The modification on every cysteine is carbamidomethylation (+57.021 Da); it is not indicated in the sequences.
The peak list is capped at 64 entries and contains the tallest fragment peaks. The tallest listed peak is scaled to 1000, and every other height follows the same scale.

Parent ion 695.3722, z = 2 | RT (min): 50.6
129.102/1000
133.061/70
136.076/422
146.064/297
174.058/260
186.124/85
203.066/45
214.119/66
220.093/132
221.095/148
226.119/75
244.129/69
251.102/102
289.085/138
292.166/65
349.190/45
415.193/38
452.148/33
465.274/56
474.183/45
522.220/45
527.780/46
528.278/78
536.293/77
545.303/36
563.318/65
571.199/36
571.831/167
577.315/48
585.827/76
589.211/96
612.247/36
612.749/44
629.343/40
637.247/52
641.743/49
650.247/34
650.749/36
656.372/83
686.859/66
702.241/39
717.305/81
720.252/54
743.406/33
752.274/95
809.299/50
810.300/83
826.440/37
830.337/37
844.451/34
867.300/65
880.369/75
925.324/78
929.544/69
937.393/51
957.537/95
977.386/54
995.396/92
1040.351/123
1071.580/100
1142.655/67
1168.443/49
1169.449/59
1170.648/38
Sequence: (ac)-SERLKSTINVSN [99%]
Mods: acetylation on the N-terminus; Order taken from the database: S1-R3
Matched peaks:
- 133.061: y1
- 203.066: y2-NH3
- 220.093: y2
- 415.193: b3
- 527.780: b9-NH3++
- 528.278: b4
- 536.293: b9++
- 577.315: b10-NH3++
- 585.827: b10++
- 629.343: b11++
- 656.372: b5
- 686.859: parent-NH3++
- 743.406: b6
- 826.440: b7-H2O
- 844.451: b7
- 929.544: a8
- 957.537: b8
- 1071.580: b9
- 1142.655: a10
- 1170.648: b10

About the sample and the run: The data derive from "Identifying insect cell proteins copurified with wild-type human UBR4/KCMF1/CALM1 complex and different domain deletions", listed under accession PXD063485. The sample material stems from Trichoplusia ni. Cleavage enzyme: Asp-N. Fragmentation was carried out by HCD, with Orbitrap Exploris 480 as the instrument.